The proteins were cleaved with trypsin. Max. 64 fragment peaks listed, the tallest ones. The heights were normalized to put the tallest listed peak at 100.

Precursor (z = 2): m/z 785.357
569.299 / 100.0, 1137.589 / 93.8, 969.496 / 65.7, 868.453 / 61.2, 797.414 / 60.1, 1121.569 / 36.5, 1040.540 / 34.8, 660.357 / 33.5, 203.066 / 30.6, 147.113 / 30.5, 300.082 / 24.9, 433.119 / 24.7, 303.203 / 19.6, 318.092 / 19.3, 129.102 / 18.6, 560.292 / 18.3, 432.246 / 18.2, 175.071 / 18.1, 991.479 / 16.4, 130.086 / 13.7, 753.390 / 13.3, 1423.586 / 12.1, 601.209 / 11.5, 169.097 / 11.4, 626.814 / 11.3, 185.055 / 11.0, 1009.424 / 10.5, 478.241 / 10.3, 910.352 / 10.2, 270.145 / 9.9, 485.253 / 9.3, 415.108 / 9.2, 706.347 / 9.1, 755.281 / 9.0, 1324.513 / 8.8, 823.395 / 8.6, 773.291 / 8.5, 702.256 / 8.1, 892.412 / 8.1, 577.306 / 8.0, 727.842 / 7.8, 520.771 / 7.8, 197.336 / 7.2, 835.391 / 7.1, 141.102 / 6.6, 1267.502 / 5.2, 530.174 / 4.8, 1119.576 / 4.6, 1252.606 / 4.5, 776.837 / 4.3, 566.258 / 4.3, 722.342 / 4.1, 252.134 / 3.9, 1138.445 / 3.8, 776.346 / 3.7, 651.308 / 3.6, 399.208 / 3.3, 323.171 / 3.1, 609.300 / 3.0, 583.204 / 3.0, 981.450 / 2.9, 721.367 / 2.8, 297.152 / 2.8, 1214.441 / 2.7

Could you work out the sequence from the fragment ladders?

The precursor at m/z 785.357, charge 2+, has a neutral mass of 1568.699 Da.

Here is the y series, read from the C-terminus and starting from water plus a proton (19.018):
y1 147.113: +128.095 = K
y? 303.203: +156.090 = a gap that may be R, or G + V (this step gives no order)
y? 432.246: +129.043 = E
y? 660.357: +228.111 = a gap that may be D + L/I, or E + V, or M + P (this step gives no order)
y? 797.414: +137.057 = H
y? 868.453: +71.039 = A
y? 969.496: +101.043 = T
y? 1040.540: +71.044 = A
y? 1137.589: +97.049 = P
y? 1252.606: +115.017 = D
Spacing between the final y ion and MH+: 317.10 = a gap that may be M + W (this step gives no order)

b series from the N-terminal end, starting value H+ (1.007):
b2 203.066: +202.059 = a gap that may be A + M, or D + S (this step gives no order)
b3 318.092: +115.026 = D
b4 433.119: +115.027 = D
b5 530.174: +97.055 = P
b6 601.209: +71.035 = A
b7 702.256: +101.047 = T
b8 773.291: +71.035 = A
b9 910.352: +137.061 = H
b10 1009.424: +99.072 = V
b12 1267.502: +258.078 = a gap consistent with E + E
b13 1324.513: +57.011 = G
b14 1423.586: +99.073 = V
From the last b ion up to MH+ less water: 128.11 = K

Between the cleavages of b 1009.424 and y 432.246, by the precursor mass: 129.04 = E

These steps get as far as <202.059>DDPATAHVEEGVK, leaving the gaps open.

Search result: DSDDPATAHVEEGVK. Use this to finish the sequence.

- DS: calculated 202.059, observed 202.059
The whole peptide comes to 1568.695 Da, against 1568.699 measured.

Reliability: 0.99
Fragment ions: y1-H2O+ (129.102), y1-NH3+ (130.086), internal PA-CO (141.102), y1+ (147.113), internal PA (169.097), a2+ (175.071), b2-H2O+ (185.055), b2+ (203.066), internal PAT-H2O (252.134), internal PAT (270.145), b3-H2O+ (300.082), y3+ (303.203), b3+ (318.092), y7++ (399.208), b4-H2O+ (415.108), y4+ (432.246), b4+ (433.119), internal PATAH (478.241), y9++ (485.253), y10++ (520.771), b5+ (530.174), y11-H2O++ (560.292), y11++ (569.299), internal PATAHV (577.306), b6-H2O+ (583.204), b6+ (601.209), y12++ (626.814), y6+ (660.357), b7+ (702.256), y14++ (727.842), b8-H2O+ (755.281), b8+ (773.291), parent-H2O++ (776.346), parent-NH3++ (776.837), y7+ (797.414), y8+ (868.453), b9+ (910.352), y9+ (969.496), b10+ (1009.424), y10+ (1040.540), y11-H2O+ (1119.576), y11+ (1137.589), y12+ (1252.606), b12+ (1267.502), b13+ (1324.513), b14+ (1423.586)